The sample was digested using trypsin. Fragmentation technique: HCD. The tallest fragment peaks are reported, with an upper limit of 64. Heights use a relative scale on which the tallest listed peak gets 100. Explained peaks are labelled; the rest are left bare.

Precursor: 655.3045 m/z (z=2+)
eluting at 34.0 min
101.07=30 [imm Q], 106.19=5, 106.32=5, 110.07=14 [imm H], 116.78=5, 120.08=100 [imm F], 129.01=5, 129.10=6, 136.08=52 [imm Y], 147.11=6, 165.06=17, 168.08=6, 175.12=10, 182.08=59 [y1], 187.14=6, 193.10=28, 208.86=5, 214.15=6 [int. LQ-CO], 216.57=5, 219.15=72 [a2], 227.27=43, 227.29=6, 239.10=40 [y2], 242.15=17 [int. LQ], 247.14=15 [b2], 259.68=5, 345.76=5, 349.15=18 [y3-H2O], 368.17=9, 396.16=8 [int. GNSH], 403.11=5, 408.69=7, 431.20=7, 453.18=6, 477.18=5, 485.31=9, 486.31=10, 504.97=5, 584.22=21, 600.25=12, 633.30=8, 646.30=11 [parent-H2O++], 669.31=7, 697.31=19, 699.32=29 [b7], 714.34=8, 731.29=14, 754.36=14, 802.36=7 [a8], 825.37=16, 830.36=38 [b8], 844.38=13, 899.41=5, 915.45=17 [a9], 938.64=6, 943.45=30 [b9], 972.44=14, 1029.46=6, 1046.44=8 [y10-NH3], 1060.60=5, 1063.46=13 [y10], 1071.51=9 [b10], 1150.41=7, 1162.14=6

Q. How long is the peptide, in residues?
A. A total of 12 residues.

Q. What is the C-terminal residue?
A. Y = tyrosine.

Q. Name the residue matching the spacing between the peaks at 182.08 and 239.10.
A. The peaks are 57.02 apart, matching glycine (G) with residue mass 57.02.

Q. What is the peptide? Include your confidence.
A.
#1 VFGNSHGMLQGY - confident, 99%